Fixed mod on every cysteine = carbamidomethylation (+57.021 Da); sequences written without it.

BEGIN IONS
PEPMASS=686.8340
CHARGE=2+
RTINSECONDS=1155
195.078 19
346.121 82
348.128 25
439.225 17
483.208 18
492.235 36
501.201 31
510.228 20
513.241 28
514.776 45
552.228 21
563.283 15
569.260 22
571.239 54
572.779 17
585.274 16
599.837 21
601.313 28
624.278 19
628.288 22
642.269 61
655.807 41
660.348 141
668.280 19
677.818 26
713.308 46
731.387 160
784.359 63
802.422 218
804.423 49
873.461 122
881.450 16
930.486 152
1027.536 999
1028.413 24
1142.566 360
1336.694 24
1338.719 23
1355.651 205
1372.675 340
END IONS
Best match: TEDPGAAAAEDVVK, 99%
PTMs: none
Elemental formula: C57H93N15O24
Calculated mass: 1371.6518 Da
Error: +1.2 ppm
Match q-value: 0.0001
Source protein: Nucleolar protein 56 (PDIGIT_LOCUS11632, A0A9W4UQI1)
Location: 443-456
Species: Periconia digitata
Precursor neutral mass: 1371.653 Da
Residues whose order the peaks leave open: T1-E2, A9-D11, V12-K14
Fragment ions:
  346.12 b3
  439.23 internal-PGAAAA
  563.28 y12-NH3^2
  571.24 b6
  642.27 b7
  660.35 y6
  677.82 parent-H2O^2
  713.31 b8
  731.39 y7
  802.42 y8
  873.46 y9
  930.49 y10
  1027.54 y11
  1028.41 b11
  1142.57 y12

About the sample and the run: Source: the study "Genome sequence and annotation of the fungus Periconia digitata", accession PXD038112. In terms of species, the sample is from Periconia digitata. Sample conditions: strain: Y3 (CNCM I-4278); material: mycelium. The peptides result from digestion with trypsin. The mass spectrometer used for acquisition was timsTOF Pro.